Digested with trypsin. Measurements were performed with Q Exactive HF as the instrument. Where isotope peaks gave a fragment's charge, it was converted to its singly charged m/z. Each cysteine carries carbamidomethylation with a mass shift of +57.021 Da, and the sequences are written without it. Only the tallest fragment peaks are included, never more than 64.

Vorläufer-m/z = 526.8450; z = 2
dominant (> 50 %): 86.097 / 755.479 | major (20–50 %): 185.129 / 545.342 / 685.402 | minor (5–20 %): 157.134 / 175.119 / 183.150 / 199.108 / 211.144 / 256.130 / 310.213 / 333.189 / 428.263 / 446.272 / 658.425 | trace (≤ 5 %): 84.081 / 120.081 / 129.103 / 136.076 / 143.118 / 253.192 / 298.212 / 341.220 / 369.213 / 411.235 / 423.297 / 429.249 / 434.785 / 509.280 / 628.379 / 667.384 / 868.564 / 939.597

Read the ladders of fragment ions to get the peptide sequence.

At charge 2+, a precursor m/z of 526.8450 gives a neutral mass of 1051.675 Da.

y series, C-terminal end first, starting from the mass of water plus a proton (19.018):
y1 175.119: +156.101 = R
y3 333.189: +158.070 = a gap, perhaps A + S, or G + T
y4 446.272: +113.083 = L/I
y5 545.342: +99.070 = V
y6 658.425: +113.083 = L/I
y7 755.479: +97.054 = P
y8 868.564: +113.085 = L/I
y9 939.597: +71.033 = A
Step from the final y ion to the whole peptide (MH+): 113.09 = L/I

b series, reading in from the N-terminus, initial value a proton (1.007):
b2 185.129: +184.122 = a gap, perhaps A + L/I
b3 298.212: +113.083 = L/I

These singly charged ions give only part of the sequence: LALPLVL[gap 158.070]R. L = Leu or Ile.

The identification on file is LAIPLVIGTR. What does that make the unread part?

The gap of 158.070 is GT, calculated 158.069.
The whole peptide comes to 1051.675 Da, against 1051.675 measured.

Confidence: 0.99
Fragment annotation: 86.10 imm(L/I), 157.13 a2, 175.12 y1, 183.15 IP-CO internal, 185.13 b2, 211.14 IP internal, 298.21 b3, 310.21 PLV internal, 333.19 y3, 423.30 IPLV internal, 428.26 y4-H2O, 429.25 y4-NH3, 434.79 y8++, 446.27 y4, 545.34 y5, 658.43 y6, 755.48 y7, 868.56 y8, 939.60 y9